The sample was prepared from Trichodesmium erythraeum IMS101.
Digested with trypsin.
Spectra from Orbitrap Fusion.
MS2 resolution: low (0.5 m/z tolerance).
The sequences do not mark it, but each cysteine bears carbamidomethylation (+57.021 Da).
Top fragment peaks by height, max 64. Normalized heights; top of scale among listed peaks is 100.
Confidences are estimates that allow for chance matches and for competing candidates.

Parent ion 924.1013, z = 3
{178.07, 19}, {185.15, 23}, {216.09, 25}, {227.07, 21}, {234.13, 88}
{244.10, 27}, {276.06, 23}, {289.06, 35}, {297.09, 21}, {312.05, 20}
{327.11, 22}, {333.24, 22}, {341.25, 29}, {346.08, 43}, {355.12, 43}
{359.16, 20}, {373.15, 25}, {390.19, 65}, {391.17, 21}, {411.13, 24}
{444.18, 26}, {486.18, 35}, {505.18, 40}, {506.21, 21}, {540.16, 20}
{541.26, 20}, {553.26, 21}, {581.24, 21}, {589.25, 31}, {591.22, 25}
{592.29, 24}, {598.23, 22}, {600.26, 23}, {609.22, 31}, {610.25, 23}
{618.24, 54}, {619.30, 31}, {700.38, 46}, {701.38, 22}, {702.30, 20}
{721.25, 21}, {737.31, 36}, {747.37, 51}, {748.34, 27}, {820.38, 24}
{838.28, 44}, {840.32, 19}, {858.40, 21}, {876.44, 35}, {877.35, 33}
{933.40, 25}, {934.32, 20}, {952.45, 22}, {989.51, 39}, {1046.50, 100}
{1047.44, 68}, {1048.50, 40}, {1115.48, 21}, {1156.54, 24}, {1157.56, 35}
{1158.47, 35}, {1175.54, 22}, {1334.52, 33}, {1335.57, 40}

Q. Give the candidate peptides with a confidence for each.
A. VSQFM(ox)QTLQDEICQGLEELDGVSK
Posterior probability: 99%

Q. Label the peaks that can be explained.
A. 216.09 y2-H2O | 234.13 y2 | 297.09 b3-H2O | 333.24 y3 | 373.15 y4-NH3 | 390.19 y4 | 391.17 y4 iso1 | 444.18 b4-H2O | 505.18 y5 | 581.24 a5 | 591.22 b5-H2O | 600.26 y6-H2O | 609.22 b5 | 618.24 y6 | 737.31 b6 | 747.37 y7 | 748.34 y7 iso1 | 820.38 b7-H2O | 838.28 b7 | 858.40 y8-H2O | 876.44 y8 | 933.40 b8-H2O | 989.51 y9 | 1046.50 y10 | 1047.44 y10 iso1 | 1156.54 y11-H2O | 1157.56 y11-NH3 | 1334.52 y12

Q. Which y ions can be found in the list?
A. y2, y3, y4, y5, y6, y7, y8, y9, y10 and y12.

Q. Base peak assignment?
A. Ion y10 is the peak at m/z 1046.50: the last 10 residues (GLEELDGVSK), charge 1+.

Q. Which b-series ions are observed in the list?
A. b5, b6 and b7.

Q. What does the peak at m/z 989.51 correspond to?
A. At m/z 989.51: y9, corresponding to the last 9 residues (LEELDGVSK), charge 1+.